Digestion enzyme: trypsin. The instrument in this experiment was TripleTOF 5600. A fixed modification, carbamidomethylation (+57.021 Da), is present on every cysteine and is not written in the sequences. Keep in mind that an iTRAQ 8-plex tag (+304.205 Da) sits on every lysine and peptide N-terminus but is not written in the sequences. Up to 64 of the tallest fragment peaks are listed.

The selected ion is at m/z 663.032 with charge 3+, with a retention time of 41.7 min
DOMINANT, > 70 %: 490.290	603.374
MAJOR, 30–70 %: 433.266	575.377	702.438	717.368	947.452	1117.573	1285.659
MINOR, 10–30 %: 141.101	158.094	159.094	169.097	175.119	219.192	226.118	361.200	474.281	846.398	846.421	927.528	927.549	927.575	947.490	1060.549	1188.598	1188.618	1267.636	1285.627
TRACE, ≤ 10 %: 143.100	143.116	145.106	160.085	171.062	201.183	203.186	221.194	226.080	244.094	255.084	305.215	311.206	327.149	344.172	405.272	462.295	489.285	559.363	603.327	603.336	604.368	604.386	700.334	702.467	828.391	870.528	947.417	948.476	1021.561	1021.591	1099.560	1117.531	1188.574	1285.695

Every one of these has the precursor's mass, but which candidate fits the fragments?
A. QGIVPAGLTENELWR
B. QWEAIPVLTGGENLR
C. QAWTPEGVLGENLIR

Result: A, QGIVPAGLTENELWR. Ion types: b and y; matched: 17 for A, 2 for B and 2 for C.

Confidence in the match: 0.99
Annotation: 141.101 PA-CO internal, 158.094 y1-NH3, 159.094 immonium W, 169.097 PA internal, 175.119 y1, 226.080 EN-H2O internal, 226.118 PAG internal, 244.094 EN internal, 344.172 y2-NH3, 361.200 y2, 405.272 a1, 433.266 b1, 462.295 a2, 474.281 y3, 490.290 b2, 575.377 a3, 603.327 y4, 603.374 b3, 700.334 y5-NH3, 702.438 b4, 717.368 y5, 828.391 y6-H2O, 846.421 y6, 870.528 b6, 927.549 b7, 947.452 y7, 1060.549 y8, 1099.560 y9-H2O, 1117.573 y9, 1188.598 y10, 1267.636 y11-H2O, 1285.659 y11